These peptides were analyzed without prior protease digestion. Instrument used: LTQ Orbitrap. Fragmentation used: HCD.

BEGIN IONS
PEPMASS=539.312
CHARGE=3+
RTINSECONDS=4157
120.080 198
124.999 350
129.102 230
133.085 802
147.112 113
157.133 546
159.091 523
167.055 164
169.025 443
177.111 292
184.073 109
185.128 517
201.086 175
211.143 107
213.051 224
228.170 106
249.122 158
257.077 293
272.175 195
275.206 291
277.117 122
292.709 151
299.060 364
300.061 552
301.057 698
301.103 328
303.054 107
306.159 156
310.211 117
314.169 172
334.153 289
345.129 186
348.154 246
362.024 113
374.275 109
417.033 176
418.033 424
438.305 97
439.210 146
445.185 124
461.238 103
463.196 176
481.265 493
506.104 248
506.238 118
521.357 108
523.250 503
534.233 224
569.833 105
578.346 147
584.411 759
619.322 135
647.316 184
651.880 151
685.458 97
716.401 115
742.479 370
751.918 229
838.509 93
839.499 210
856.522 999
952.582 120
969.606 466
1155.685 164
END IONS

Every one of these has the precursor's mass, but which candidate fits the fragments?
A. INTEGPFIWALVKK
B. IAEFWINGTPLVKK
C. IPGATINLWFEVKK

B

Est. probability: 99%
Ions assigned:
y8: 856.52
y5: 584.41
a2: 157.13
immonium W: 159.09
b2: 185.13
y9: 969.61
y7: 742.48
y2: 275.21
internal-FW: 334.15
internal-AEF: 348.15
y1-18: 129.10
y13^2+: 751.92
internal-AEFW: 534.23
y8-17: 839.50
immonium F: 120.08
b5: 647.32
internal-EFW: 463.20
internal-AE: 201.09
b3: 314.17
y10: 1155.69
internal-EF-28: 249.12
internal-FW-28: 306.16
y11^2+: 651.88
y5^2+: 292.71
y10^2+: 578.35
a5: 619.32
internal-EFW-18: 445.19
internal-EF: 277.12
y9-17: 952.58
internal-PLV: 310.21
y12^2+: 716.40
y1: 147.11
y3: 374.28
internal-PL: 211.14
internal-VK: 228.17
y10-17^2+: 569.83
b4: 461.24
internal-PLVK: 438.31
y6: 685.46
y8-18: 838.51